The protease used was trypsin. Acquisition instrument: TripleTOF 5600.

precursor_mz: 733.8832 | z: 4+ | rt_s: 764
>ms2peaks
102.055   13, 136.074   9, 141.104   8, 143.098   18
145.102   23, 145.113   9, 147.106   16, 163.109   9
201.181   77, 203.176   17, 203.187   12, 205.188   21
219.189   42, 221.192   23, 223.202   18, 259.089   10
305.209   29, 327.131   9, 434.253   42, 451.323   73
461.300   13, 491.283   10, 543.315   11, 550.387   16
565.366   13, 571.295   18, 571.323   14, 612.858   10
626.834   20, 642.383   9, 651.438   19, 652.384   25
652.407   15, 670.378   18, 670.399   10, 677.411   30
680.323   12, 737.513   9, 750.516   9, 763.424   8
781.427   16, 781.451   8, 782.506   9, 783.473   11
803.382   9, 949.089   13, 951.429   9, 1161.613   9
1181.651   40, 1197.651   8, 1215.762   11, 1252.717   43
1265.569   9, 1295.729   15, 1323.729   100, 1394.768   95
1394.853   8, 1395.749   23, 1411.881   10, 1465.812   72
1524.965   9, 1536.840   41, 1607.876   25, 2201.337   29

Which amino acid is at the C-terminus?
The residue is lysine (K).

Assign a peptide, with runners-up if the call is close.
{"(itraq8)-K(itraq8)GEEEAAAAAAAEGGTEESNK(itraq8)": 0.99}

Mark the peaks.
102.06 imm. E, 259.09 internal EE, 305.21 whole tag, 451.32 y1+, 565.37 y2+, 652.38 y3+, 737.51 b1+, 763.42 y4-H2O+, 781.43 y4+, 1181.65 b5+, 1252.72 b6+, 1295.73 a7+, 1323.73 b7+, 1394.77 b8+, 1465.81 b9+, 1536.84 b10+, 1607.88 b11+

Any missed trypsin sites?
1, C-terminal to K1.

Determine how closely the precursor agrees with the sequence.
Using the theoretical m/z of 733.8870, one obtains an error of -5.2 ppm.

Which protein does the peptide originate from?
HMA domain-containing protein (Ahy_A03g012490, A0A445DTR0), residues 254 to 274.

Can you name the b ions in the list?
b1, b5, b6, b7, b8, b9, b10 and b11.